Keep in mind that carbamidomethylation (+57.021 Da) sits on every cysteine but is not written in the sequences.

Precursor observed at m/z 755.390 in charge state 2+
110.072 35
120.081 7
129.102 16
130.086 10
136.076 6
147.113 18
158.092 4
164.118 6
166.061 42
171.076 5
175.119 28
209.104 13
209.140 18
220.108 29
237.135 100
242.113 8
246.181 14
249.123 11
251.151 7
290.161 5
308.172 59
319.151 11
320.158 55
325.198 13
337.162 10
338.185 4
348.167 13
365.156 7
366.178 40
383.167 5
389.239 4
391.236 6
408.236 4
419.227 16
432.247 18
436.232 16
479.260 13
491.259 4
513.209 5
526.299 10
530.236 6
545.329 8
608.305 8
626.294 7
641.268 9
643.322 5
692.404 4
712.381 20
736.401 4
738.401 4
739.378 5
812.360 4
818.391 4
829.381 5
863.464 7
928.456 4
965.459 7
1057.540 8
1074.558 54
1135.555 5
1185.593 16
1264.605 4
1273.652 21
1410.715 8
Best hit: VHAQPNGNFIGEVK (prob. 90%)
Modified residues: none
Elemental formula: C67H104N20O20
Bonds covered: 11 of 13
Neutral mass: 1508.765 Da
Explained peaks: y1 = 147.113; y2 = 246.181; y4 = 432.247; y5 = 545.329; y6 = 692.404; y8 = 863.464; y10 = 1074.558; y12 = 1273.652; y13 = 1410.715; b2 = 237.135; b3 = 308.172; b4 = 436.232; b8 = 818.391; b9 = 965.459; b11 = 1135.555; b12 = 1264.605; y1-H2O = 129.102; y1-NH3 = 130.086; y10-NH3 = 1057.540; y11-NH3 = 1185.593; b3-H2O = 290.161; a2 = 209.140; a4 = 408.236; internal HA = 209.104; internal HAQ = 337.162; internal PNGN = 383.167; internal PNGNF = 530.236; internal PNGNFI = 643.322; H immonium = 110.072; F immonium = 120.081

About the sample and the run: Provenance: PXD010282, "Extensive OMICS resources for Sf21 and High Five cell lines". Species listed for the study: Spodoptera frugiperda and Trichoplusia ni. Sample conditions: strain: Sf21; material: cells; extract: tryptic peptides, high pH reversed-phase prefractionated; method: MaxQuant Andromeda peak list, HCD FTMS. Protease used: trypsin. Fragment peaks have been charge-reduced to 1+ wherever their charge could be determined.